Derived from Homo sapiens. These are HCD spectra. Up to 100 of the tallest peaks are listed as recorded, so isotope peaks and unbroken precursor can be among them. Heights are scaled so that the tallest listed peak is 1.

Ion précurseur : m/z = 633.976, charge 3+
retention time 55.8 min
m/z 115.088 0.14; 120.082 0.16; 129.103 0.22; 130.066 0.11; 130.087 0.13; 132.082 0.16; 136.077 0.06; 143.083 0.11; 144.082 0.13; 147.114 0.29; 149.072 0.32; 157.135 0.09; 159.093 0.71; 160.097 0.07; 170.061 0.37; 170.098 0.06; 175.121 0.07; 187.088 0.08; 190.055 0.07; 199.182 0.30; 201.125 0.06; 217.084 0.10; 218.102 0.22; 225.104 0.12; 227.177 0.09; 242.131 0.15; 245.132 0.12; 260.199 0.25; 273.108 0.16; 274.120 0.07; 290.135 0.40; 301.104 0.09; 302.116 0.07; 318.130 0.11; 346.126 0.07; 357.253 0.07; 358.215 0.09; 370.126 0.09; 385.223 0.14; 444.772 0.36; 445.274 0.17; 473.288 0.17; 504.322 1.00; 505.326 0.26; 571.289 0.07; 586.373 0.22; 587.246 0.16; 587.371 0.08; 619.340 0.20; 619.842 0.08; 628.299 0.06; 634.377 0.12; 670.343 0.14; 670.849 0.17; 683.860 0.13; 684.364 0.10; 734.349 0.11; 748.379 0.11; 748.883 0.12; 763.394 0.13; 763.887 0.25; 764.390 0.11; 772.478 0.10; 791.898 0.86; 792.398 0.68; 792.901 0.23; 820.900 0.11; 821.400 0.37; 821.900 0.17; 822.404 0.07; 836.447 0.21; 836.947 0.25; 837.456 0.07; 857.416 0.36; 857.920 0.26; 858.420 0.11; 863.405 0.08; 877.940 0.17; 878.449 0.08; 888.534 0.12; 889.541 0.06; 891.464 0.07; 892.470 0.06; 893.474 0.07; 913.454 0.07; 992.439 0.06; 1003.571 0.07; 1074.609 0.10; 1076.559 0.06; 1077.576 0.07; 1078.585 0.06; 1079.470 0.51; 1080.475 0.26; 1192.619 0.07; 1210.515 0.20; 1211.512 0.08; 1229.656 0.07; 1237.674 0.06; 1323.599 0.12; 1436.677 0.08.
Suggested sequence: WMSEEYADLRDPFLK
How sure: almost certain
Bond coverage: 11 of 14
Protein: Galactoside alpha-(1,2)-fucosyltransferase 1 (FUT1, P19526)
Location: 149-163
Protein's organism: Homo sapiens
Observed mass: 1898.906 Da
Order not fixed by the main ion series: L9-D11, P12-F13
Marked peaks: 120.082 -> immonium F, 129.103 -> y1-H2O, 130.087 -> y1-NH3, 136.077 -> immonium Y, 147.114 -> y1, 159.093 -> immonium W, 160.097 -> immonium W M+1, 260.199 -> y2, 290.135 -> a2, 318.130 -> b2, 346.126 -> int SEE, 358.215 -> int PFL, 385.223 -> int DLR, 444.772 -> y7²⁺, 445.274 -> y7²⁺ M+1, 504.322 -> y4, 505.326 -> y4 M+1, 628.299 -> prec-NH3³⁺, 683.860 -> y11²⁺, 684.364 -> y11²⁺ M+1, 748.379 -> y12²⁺, 748.883 -> y12²⁺ M+1, 791.898 -> y13²⁺, 792.398 -> y13²⁺ M+1, 792.901 -> y13²⁺ M+2, 857.416 -> y14²⁺, 857.920 -> y14²⁺ M+1, 858.420 -> y14²⁺ M+2, 888.534 -> y7, 889.541 -> y7 M+1, 1003.571 -> y8, 1074.609 -> y9, 1237.674 -> y10